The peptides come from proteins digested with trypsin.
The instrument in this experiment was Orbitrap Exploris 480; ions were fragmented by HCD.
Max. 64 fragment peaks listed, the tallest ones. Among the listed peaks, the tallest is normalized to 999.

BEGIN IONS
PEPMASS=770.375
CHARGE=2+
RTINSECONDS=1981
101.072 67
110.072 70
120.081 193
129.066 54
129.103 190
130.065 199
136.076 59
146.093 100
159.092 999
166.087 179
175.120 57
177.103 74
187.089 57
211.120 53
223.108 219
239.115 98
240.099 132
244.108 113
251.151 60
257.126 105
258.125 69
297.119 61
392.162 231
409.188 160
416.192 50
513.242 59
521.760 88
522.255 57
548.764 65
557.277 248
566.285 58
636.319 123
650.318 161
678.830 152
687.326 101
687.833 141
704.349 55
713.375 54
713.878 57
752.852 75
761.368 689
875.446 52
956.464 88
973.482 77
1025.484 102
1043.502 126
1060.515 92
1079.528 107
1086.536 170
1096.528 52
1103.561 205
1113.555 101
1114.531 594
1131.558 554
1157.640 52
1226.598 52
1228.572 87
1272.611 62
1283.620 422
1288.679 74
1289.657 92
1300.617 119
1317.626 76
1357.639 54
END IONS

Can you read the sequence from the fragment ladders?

Precursor (2+) at m/z 770.375: neutral mass 1538.735 Da.

y series from the C-terminal end, starting value H2O + H+ (19.018):
y1 166.087: +147.069 = F
y2 223.108: +57.021 = G
y3 409.188: +186.080 = W
y? 1079.528: +670.340 = a gap, not read here
y? 1226.598: +147.070 = F
y? 1283.620: +57.022 = G
Step from the last y ion to MH+: 256.12 = possibly Q + Q

With a proton (1.007) as the starting point, the b ladder from the N-terminus reads:
b2 257.126: +256.119 = possibly Q + Q
b? 704.349: +447.223 = a gap, not read here
b? 973.482: +269.133 = a gap, not read here
b? 1060.515: +87.033 = S
b? 1131.558: +71.043 = A
b? 1317.626: +186.068 = W
What is left from the last b ion to MH+ less water: 204.11 = a gap, perhaps F + G

From b 704.349, y 1079.528 and the neutral mass: 243.13 = a gap, perhaps D + K, or R + S

From these steps alone: {256.119}GF{243.13}{269.133}SAWGF.

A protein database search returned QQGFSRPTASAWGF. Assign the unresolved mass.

Gap 256.119 -> QQ (256.117)
Gap 243.13 -> SR (243.133)
Gap 269.133 -> PTA (269.138)
Whole peptide: calculated 1538.727 Da, measured 1538.735.

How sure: almost certain, 99%
Peak annotations: 166.087 = y1 +F, 223.108 = y2 +G, 409.188 = y3 +W, 1079.528 = y10, 1226.598 = y11 +F, 1283.620 = y12 +G, 257.126 = b2 +QQ, 704.349 = b6, 973.482 = b9 +PTA, 1060.515 = b10 +S, 1131.558 = b11 +A, 566.285 = b11++, 1317.626 = b12 +W, 687.833 = b13++ +G, 239.115 = b2-H2O, 240.099 = b2-NH3, 297.119 = b3-NH3, 687.326 = b6-NH3, 956.464 = b9-NH3, 1043.502 = b10-NH3, 521.760 = b10-H2O++, 522.255 = b10-NH3++, 1113.555 = b11-H2O, 1114.531 = b11-NH3, 557.277 = b11-H2O++, 1300.617 = b12-NH3, 650.318 = b12-H2O++, 1357.639 = b13-NH3, 678.830 = b13-H2O++, 101.072 = a1, 1103.561 = a11, 761.368 = precursor-H2O++, 244.108 = int WG, 258.125 = int AW, 416.192 = int ASAW, 120.081 = immonium F, 159.092 = immonium W